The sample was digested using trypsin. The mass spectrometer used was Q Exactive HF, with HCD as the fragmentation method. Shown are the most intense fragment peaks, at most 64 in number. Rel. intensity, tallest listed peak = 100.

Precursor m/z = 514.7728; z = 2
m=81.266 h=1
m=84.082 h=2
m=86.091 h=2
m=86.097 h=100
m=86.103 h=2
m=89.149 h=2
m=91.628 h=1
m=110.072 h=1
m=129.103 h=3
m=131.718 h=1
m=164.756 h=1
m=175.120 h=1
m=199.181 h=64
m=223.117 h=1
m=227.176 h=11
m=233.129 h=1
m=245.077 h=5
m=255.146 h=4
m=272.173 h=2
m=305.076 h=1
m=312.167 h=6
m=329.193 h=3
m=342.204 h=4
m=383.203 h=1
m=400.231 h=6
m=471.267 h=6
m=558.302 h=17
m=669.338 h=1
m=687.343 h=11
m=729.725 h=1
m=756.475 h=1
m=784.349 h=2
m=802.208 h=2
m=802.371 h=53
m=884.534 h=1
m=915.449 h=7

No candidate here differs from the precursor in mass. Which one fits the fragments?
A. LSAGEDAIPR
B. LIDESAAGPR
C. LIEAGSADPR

B: LIDESAAGPR. Series b and y, matched ions: 3 for A, 11 for B and 5 for C.

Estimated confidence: almost certain
Fragment assignments: y1 175.120 | y2 272.173 | y3 329.193 | y4 400.231 | y5 471.267 | y6 558.302 | y7 687.343 | y8 802.371 | y9 915.449 | b2 227.176 | b3 342.204 | y2-NH3 255.146 | y3-NH3 312.167 | y4-NH3 383.203 | y7-H2O 669.338 | y8-H2O 784.349 | a2 199.181 | int(DE) 245.077 | imm. L/I 86.097